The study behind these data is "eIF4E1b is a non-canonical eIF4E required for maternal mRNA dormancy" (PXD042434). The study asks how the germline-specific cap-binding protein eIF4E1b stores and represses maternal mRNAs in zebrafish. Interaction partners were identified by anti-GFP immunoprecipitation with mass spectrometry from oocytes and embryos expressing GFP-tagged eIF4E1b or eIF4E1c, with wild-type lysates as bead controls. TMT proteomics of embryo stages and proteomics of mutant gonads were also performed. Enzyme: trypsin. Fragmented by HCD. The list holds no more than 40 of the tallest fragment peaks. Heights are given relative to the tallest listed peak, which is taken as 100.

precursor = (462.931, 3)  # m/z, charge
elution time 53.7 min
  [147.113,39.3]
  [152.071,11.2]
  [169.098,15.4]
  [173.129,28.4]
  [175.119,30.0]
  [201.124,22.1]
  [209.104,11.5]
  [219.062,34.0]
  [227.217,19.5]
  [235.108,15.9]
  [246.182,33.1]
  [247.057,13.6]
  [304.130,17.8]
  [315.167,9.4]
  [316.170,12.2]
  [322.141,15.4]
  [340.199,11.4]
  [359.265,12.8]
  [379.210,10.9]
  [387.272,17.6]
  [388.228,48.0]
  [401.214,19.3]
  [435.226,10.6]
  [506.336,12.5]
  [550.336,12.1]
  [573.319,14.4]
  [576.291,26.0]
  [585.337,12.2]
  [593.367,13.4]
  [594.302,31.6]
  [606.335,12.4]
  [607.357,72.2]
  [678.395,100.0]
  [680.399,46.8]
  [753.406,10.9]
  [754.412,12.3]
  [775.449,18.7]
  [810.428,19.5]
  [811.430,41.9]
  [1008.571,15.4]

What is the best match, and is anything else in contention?
VAAHGGTLSSFIVK
ID confidence: secure, 99%

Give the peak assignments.
y6 (680.40), y1 (147.11), y2 (246.18), b7 (594.30), b7-H2O (576.29), internal-SSF-H2O (304.13), internal-SSF (322.14), y10 (1008.57), y11(2+) (573.32), y5 (593.37), y3 (359.27), y4 (506.34), b4 (379.21), internal-LSSF (435.23)

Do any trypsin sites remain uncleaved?
It has none.